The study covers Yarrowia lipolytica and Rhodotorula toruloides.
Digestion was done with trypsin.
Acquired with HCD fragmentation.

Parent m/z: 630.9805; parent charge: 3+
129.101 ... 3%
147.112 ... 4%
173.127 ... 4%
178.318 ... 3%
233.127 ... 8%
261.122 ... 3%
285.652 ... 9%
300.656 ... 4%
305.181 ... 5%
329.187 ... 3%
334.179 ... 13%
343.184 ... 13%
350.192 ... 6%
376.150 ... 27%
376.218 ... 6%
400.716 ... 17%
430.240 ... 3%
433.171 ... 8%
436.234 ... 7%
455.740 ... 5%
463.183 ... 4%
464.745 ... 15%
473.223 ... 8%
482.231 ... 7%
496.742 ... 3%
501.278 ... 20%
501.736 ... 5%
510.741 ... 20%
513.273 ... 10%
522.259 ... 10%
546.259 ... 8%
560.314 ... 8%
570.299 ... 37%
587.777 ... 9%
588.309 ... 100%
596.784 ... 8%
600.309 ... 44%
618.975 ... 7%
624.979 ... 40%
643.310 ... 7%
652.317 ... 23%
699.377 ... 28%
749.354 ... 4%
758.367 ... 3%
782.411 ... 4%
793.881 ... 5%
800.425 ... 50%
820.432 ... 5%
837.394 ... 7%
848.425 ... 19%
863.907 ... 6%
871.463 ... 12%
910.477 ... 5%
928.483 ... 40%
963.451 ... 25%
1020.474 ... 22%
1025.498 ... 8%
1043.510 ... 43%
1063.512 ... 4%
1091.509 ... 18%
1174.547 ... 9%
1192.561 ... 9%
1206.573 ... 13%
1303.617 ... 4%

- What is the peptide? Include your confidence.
  RATTASPYDGATVSHASAK
P(correct): 0.99

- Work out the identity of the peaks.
  b6	588.309
y8	800.425
y6	600.309
y11	1043.510
y10	928.483
prec-H2O 3+	624.979
b6-H2O	570.299
y7	699.377
int(PYD)	376.150
b9	963.451
y13 2+	652.317
b10	1020.474
b10 2+	510.741
b5	501.278
b8	848.425
b11	1091.509
y8 2+	400.716
y10 2+	464.745
b7-H2O 2+	334.179
y12	1206.573
b7 2+	343.184
y9	871.463
y5	513.273
y11 2+	522.259
b12-H2O 2+	587.777
b12-H2O	1174.547
b6-H2O 2+	285.652
b12	1192.561
int(PY-CO)	233.127
b11 2+	546.259
int(PYDG)	433.171
b12 2+	596.784
b9-H2O 2+	473.223
y11-H2O	1025.498
a6	560.314
y9 2+	436.234
b9 2+	482.231
y13-H2O 2+	643.310
b17 2+	837.394
y4	376.218
b18-H2O 2+	863.907
y7 2+	350.192
b16 2+	793.881
a8	820.432
b10-H2O 2+	501.736
y10-H2O 2+	455.740
y10-H2O	910.477
y3	305.181
y13	1303.617
a11	1063.512
y8-H2O	782.411
int(SPYD)	463.183
y6 2+	300.656
y1	147.112
b15-H2O 2+	749.354
b4	430.240
int(PY)	261.122
y1-H2O	129.101
b15 2+	758.367